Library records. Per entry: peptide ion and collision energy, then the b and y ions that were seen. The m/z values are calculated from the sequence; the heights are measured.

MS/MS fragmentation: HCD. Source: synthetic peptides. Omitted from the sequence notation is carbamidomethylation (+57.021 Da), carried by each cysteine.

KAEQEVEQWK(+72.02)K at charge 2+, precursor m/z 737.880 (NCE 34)
347.229   100 "y2" | 147.113   67 "y1" | 1346.659   45 "y10" | 942.453   43 "b8" | 533.308   38 "y3" |
1128.532   37 "b9" | 1275.622   35 "y9" | 1018.520   34 "y7" | 790.409   31 "y5" | 889.478   29 "y6" |
814.394   19 "b7" | 661.367   18 "y4" | 200.139   17 "b2" | 329.182   14 "b3" | 685.352   14 "b6" |
1328.648   12 "b10" | 457.241   11 "b4" | 586.283   9 "b5"

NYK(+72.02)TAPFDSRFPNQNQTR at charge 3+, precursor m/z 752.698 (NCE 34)
889.932   100 "y15++" | 624.316   92 "y10++" | 803.890   85 "y13++" | 989.990   48 "y16++" | 839.408   45 "y14++" |
478.230   28 "b3" | 857.422   15 "y7" | 175.119   12 "y1" | 1004.491   11 "y8" | 278.114   6 "b2" |
681.829   4 "y11++" | 755.363   4 "y12++" | 518.268   3 "y4" | 579.277   3 "b4" | 646.327   3 "y5" |
1071.522   2 "y17++" | 580.800   1 "y9++" | 760.370   1 "y6" | 650.314   1 "b5" | 894.436   1 "b7" |
429.215   1 "y7++" | 404.225   1 "y3"

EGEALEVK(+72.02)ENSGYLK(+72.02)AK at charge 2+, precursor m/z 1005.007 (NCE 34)
1281.668   100 "y10" | 1081.552   72 "y9" | 418.266   65 "y3" | 1380.737   56 "y11" | 1509.780   54 "y12" |
952.510   48 "y8" | 531.350   44 "y4" | 316.114   42 "b3" | 147.113   40 "y1" | 838.467   35 "y7" |
751.435   29 "y6" | 218.150   28 "y2" | 500.235   22 "b5" | 387.151   22 "b4" | 629.278   15 "b6" |
187.071   13 "b2" | 1622.864   9 "y13"

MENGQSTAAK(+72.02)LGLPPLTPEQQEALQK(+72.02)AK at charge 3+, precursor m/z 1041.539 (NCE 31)
875.473   100 "y15++" | 1341.701   19 "y11" | 1373.673   9 "b13" | 671.354   6 "y11++" | 546.325   6 "y4" |
147.113   6 "y1" | 721.878   5 "y12++" | 218.150   5 "y2" | 1749.938   5 "y15" | 826.946   4 "y14++" |
630.798   4 "b12++" | 891.459   4 "b17++" | 1442.749   4 "y12" | 890.367   3 "b9" | 1090.483   3 "b10" |
545.745   3 "b10++" | 932.015   3 "y16++" | 730.446   2 "y6" | 1115.605   2 "y9" | 859.488   2 "y7" |
418.266   2 "y3" | 987.547   2 "y8" | 1260.589   2 "b12" | 960.525   2 "y17++" | 659.409   2 "y5" |
748.293   2 "b7" | 1652.885   2 "y14" | 819.330   1 "b8" | 261.090   1 "b2" | 560.213   1 "b5" |
1244.648   1 "y10" | 375.133   1 "b3" | 1555.833   1 "y13" | 1374.743   1 "y25++" | 840.935   1 "b16++" |
1068.536   1 "b20++" | 432.155   1 "b4"

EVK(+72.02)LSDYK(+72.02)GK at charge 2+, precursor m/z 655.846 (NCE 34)
769.373   100 "y6" | 882.457   73 "y7" | 404.250   27 "y3" | 567.314   26 "y4" | 1082.573   24 "y8" |
204.134   20 "y2" | 429.234   17 "b3" | 682.341   14 "y5" | 147.113   12 "y1" | 229.118   7 "b2" |
541.790   5 "y8++"

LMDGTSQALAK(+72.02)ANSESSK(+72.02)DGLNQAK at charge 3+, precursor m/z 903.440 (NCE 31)
1119.564   100 "y10" | 460.251   63 "y4" | 630.357   52 "y6" | 745.384   50 "y7" | 218.150   45 "y2" |
1248.607   43 "y11" | 804.356   37 "b8" | 147.113   33 "y1" | 360.159   30 "b3" | 245.132   24 "b2" |
760.863   19 "y14++" | 560.286   19 "y10++" | 882.409   16 "b17++" | 1032.532   15 "y9" | 346.208   14 "y3" |
473.254   14 "y8++" | 1520.719   13 "y14" | 1449.682   12 "y13" | 624.807   9 "y11++" | 988.477   8 "b10" |
1791.872   7 "y16" | 945.500   7 "y8" | 1188.593   7 "b11" | 1259.630   7 "b12" | 573.336   6 "y5" |
518.228   5 "b5" | 1720.835   5 "y15" | 1335.639   5 "y12" | 1232.594   5 "y23++" | 605.260   4 "b6" |
733.319   4 "b7" | 1460.705   3 "b14" | 630.319   2 "b12++" | 1068.492   1 "b20++"